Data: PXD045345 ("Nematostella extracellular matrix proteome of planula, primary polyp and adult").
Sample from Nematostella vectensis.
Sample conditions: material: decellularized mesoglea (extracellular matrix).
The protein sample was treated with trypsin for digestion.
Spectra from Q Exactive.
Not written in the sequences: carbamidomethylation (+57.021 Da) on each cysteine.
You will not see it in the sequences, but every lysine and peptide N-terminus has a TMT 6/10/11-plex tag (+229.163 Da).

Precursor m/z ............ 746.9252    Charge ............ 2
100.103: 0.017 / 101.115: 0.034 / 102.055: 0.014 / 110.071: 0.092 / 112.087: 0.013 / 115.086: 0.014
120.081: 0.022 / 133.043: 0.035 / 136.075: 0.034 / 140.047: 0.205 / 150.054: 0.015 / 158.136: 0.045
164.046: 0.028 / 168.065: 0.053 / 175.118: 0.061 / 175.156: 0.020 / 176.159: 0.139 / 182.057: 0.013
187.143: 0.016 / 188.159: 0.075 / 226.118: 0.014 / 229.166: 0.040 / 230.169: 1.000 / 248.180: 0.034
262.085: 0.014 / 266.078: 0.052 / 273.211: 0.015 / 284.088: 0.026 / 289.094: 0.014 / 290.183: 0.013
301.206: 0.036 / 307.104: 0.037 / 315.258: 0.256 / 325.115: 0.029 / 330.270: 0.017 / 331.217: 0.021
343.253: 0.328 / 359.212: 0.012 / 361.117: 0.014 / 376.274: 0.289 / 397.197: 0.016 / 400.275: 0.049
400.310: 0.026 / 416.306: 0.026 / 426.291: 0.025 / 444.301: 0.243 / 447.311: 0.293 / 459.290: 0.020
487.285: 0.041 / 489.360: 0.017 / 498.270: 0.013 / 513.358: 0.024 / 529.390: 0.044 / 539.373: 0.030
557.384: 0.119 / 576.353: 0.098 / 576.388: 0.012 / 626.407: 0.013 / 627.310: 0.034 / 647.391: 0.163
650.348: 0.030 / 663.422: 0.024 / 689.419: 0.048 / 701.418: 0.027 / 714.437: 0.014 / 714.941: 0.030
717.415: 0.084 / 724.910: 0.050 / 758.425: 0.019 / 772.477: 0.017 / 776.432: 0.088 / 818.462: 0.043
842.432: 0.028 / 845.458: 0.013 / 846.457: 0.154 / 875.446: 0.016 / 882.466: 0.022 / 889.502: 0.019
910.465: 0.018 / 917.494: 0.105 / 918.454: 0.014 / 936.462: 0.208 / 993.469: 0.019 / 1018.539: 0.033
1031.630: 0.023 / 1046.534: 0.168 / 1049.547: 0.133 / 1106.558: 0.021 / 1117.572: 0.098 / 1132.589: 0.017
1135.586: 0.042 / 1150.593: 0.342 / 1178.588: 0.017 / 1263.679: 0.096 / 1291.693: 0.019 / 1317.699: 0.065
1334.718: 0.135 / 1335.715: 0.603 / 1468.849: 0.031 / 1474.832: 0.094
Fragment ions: 376.27 y1 | 447.31 y2 | 576.35 y3 | 647.39 y4 | 776.43 y5 | 936.46 y6 | 1049.55 y7 | 1150.59 y8 | 343.25 b1 | 444.30 b2 | 557.38 b3 | 717.42 b4 | 846.46 b5 | 917.49 b6 | 1046.53 b7 | 1117.57 b8 | 758.43 y5-H2O | 918.45 y6-H2O | 1132.59 y8-H2O | 426.29 b2-H2O | 539.37 b3-H2O | 315.26 a1 | 416.31 a2 | 529.39 a3 | 689.42 a4 | 818.46 a5 | 889.50 a6 | 1018.54 a7 | 361.12 internal CEA | 102.06 imm E | 133.04 imm C(cam) | 230.17 cleaved tag
Suggested sequence: ITLCEAEAK
Certainty: 99%
Modified residues: only the fixed ones | Elemental formula: C59[13C]8H115N13[15N]2O20S | Mass error: -0.9 ppm | Matched intensity: 60% | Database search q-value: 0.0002 | Organism: Nematostella vectensis | Neutral mass: 1491.836 Da | Order not shown by the fragments: none